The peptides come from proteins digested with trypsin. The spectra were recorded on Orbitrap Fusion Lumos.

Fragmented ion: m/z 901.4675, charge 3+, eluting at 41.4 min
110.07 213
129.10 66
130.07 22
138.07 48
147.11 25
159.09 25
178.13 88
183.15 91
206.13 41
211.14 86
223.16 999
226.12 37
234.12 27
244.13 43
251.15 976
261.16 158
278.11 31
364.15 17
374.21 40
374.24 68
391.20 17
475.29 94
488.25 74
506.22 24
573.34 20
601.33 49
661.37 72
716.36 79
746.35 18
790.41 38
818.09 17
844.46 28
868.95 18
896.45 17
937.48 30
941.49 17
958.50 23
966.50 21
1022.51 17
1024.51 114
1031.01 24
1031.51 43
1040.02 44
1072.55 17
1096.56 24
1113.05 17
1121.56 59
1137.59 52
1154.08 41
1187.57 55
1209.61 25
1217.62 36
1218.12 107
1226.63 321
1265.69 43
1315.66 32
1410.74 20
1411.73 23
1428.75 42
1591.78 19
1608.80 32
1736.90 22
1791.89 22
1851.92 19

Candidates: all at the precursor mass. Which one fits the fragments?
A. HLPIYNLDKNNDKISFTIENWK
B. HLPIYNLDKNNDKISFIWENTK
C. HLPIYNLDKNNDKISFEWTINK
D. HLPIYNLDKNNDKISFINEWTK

Best fit: C
b and y ions matched in the spectrum: 15 for A, 15 for B, 19 for C and 15 for D.

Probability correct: 99%
Assigned peaks: 110.07 imm(H) | 129.10 y1-H2O | 147.11 y1 | 159.09 imm(W) | 183.15 int LP-CO | 211.14 int LP | 223.16 a2 | 244.13 y2-NH3 | 251.15 b2 | 261.16 y2 | 278.11 int YN | 364.15 int SFE | 374.21 int PIY | 374.24 y3 | 391.20 int IYN | 475.29 y4 | 488.25 int PIYN | 506.22 int YNLD | 601.33 int PIYNL | 661.37 y5 | 716.36 int PIYNLD | 790.41 y6 | 818.09 y20 3+ | 868.95 y14 2+ | 937.48 y7 | 966.50 b8 | 1024.51 y8 | 1031.51 y17-NH3 2+ | 1040.02 y17 2+ | 1113.05 y18-NH3 2+ | 1121.56 y18 2+ | 1137.59 y9 | 1217.62 y20-H2O 2+ | 1218.12 y20-NH3 2+ | 1226.63 y20 2+ | 1265.69 y10 | 1591.78 y13-NH3 | 1608.80 y13 | 1736.90 y14 | 1851.92 y15